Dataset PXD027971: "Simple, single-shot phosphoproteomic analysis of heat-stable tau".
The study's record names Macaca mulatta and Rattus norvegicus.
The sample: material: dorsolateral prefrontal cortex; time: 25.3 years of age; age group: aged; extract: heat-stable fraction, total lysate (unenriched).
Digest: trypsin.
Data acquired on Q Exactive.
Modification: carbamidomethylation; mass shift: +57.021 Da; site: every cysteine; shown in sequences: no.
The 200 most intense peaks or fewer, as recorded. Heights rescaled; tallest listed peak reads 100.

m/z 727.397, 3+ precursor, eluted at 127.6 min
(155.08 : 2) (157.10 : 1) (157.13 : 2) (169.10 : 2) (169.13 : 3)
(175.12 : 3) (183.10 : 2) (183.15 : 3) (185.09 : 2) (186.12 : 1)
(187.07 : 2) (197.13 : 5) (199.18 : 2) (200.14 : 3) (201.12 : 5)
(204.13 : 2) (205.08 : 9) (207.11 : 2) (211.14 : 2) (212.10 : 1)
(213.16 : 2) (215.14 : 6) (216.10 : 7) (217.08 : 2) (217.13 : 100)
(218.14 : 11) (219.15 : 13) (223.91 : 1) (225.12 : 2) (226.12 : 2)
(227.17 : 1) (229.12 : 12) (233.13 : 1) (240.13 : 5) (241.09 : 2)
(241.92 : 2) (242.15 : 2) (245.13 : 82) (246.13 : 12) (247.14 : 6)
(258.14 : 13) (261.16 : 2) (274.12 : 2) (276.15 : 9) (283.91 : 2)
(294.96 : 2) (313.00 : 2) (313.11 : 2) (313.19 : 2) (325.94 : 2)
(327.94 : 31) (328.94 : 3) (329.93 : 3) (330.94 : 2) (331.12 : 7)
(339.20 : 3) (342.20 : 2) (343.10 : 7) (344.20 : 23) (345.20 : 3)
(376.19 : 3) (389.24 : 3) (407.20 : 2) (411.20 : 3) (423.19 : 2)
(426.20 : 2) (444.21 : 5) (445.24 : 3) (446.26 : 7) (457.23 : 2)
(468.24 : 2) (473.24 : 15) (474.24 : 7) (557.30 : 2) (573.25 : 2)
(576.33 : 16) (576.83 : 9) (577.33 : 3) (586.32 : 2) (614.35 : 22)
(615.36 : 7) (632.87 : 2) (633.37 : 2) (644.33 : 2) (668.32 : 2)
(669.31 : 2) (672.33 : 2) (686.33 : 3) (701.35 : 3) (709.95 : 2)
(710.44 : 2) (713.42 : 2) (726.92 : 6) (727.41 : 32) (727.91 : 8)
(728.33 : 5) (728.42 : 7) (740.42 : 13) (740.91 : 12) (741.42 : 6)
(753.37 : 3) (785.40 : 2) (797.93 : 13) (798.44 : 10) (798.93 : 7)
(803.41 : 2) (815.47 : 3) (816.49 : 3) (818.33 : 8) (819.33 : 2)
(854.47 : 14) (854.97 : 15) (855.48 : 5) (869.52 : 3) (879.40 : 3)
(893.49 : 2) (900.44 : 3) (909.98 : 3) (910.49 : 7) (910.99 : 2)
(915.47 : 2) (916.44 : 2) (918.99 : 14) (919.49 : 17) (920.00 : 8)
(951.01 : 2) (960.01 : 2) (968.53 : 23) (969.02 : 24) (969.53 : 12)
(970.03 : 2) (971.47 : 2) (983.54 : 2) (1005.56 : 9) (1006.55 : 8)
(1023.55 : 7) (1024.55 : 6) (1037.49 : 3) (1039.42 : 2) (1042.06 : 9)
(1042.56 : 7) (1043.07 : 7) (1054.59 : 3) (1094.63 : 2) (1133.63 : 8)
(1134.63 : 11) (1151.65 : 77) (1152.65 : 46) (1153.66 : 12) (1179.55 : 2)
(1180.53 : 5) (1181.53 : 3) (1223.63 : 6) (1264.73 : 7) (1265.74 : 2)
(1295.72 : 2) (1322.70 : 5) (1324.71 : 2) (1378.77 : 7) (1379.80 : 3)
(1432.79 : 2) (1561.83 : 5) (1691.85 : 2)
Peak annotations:
- y2 +EK, 276.15
- y3 +L, 389.24
- y4 +G, 446.26
- y6 +PA, 614.35
- y7 +V, 713.42
- y8 +R, 869.52
- y10 +AN, 1054.59
- y11 +P, 1151.65
- y11(2+), 576.33
- y12 +L, 1264.73
- y12(2+), 632.87
- y13 +N, 1378.77
- y14(2+) +T, 740.42
- y15(2+) +D, 797.93
- y16(2+) +L, 854.47
- y17(2+) +E, 918.99
- y18(2+) +V, 968.53
- y19(2+) +F, 1042.06
- b2 +PF, 245.13
- b3 +V, 344.20
- b4 +E, 473.24
- b5 +L, 586.32
- b6 +D, 701.35
- b8 +TN, 916.44
- y2-H2O, 258.14
- y11-H2O, 1133.63
- y11-NH3, 1134.63
- y17-H2O(2+), 909.98
- y18-NH3(2+), 960.01
- a2, 217.13
- a4, 445.24
- PA internal, 169.10
- VP-CO internal, 169.13
- LP-CO internal, 183.15
- VP internal, 197.13
- VE-CO internal, 201.12
- LP internal, 211.14
- TN internal, 216.10
- DT internal, 217.08
- FV-CO internal, 219.15
- PAG internal, 226.12
- VE internal, 229.12
- AGL internal, 242.15
- FV internal, 247.14
- DTN-H2O internal, 313.11
- DTN internal, 331.12
- PAGL internal, 339.20
- VEL internal, 342.20
- FVE internal, 376.19
- LDTN internal, 444.21
- VELD internal, 457.23
- PAGLE internal, 468.24
- a2 isotope, 218.14
- b2 isotope, 246.13
- b3 isotope, 345.20
- b4 isotope, 474.24
- y11(2+) isotope, 576.83
- y11(2+) 2nd isotope, 577.33
- y12(2+) isotope, 633.37
- y14(2+) isotope, 740.91
- y14(2+) 2nd isotope, 741.42
- y15(2+) isotope, 798.44
- y15(2+) 2nd isotope, 798.93
- y16(2+) isotope, 854.97
- y16(2+) 2nd isotope, 855.48
- y17(2+) isotope, 919.49
- y17(2+) 2nd isotope, 920.00
- y18(2+) isotope, 969.02
- y19(2+) isotope, 1042.56
- y11 isotope, 1152.65
- y11 2nd isotope, 1153.66
- y12 isotope, 1265.74
Sequence: PFVELDTNLPANRVPAGLEK (prob. 99%)
Modified residues: none | Elemental formula: C98H158N26O30 | Bond coverage: 16 of 19 | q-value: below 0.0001 | Neutral mass: 2179.169 Da | Residues the ladder does not order: A11-N12, P15-A16, E19-K20